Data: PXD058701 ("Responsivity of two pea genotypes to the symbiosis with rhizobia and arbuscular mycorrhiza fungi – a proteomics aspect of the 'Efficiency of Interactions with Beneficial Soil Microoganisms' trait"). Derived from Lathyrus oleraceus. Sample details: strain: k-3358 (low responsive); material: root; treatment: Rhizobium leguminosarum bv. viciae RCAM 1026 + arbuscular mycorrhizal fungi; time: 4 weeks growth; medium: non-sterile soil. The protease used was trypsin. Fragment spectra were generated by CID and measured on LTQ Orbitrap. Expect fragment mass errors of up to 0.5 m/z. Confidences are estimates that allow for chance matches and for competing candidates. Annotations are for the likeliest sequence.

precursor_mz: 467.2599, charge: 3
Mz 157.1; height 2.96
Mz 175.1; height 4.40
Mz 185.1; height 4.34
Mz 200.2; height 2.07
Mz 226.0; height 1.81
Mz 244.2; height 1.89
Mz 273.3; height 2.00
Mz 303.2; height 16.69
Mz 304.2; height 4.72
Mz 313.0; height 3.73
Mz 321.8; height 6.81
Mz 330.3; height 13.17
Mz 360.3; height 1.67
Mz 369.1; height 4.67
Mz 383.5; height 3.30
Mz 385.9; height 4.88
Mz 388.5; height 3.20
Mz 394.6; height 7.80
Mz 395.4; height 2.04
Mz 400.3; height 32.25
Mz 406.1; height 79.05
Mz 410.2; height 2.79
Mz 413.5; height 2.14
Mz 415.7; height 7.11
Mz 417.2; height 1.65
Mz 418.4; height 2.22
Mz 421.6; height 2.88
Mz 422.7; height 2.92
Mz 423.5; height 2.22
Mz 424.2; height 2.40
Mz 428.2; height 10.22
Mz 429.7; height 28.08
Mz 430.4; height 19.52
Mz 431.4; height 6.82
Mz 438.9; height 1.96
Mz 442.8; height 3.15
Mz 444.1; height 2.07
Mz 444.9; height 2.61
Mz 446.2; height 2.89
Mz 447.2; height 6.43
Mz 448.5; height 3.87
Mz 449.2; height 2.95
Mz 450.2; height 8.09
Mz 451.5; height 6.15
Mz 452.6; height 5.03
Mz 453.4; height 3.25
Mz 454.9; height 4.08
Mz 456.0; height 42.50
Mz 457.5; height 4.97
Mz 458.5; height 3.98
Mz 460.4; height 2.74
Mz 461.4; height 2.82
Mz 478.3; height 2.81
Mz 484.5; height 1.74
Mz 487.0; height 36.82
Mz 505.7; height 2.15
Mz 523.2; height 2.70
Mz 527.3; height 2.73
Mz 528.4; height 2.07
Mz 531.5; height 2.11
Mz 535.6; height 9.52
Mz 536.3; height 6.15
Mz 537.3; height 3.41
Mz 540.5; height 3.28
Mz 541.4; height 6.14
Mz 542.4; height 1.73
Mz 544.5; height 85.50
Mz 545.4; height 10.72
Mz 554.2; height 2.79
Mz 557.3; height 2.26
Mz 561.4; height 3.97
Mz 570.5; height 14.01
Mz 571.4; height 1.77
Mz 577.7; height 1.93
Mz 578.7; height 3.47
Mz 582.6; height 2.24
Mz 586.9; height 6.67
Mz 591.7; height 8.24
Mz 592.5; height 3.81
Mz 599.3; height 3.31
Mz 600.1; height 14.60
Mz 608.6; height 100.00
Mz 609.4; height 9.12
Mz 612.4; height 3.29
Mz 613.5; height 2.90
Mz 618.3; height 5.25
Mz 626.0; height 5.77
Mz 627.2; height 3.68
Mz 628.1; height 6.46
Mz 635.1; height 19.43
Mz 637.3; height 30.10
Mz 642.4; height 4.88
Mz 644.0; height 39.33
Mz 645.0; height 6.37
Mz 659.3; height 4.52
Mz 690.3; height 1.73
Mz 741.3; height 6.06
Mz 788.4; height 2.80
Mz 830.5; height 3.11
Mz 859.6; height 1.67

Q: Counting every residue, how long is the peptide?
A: The peptide is 13 residues long.

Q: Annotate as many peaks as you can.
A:
- 175.1: y1
- 303.2: y3
- 330.3: y6^2+
- 406.1: y11^3+
- 428.2: b4 or b8^2+
- 429.7: y12^3+
- 487.0: y9^2+
- 541.4: b5
- 542.4: b5 isotope
- 544.5: y10^2+
- 608.6: y11^2+
- 612.4: b6
- 635.1: y12-H2O^2+
- 644.0: y12^2+
- 659.3: y6
- 788.4: y7

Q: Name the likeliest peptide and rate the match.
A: LAKDLAENNKGAR
Match confidence: 99%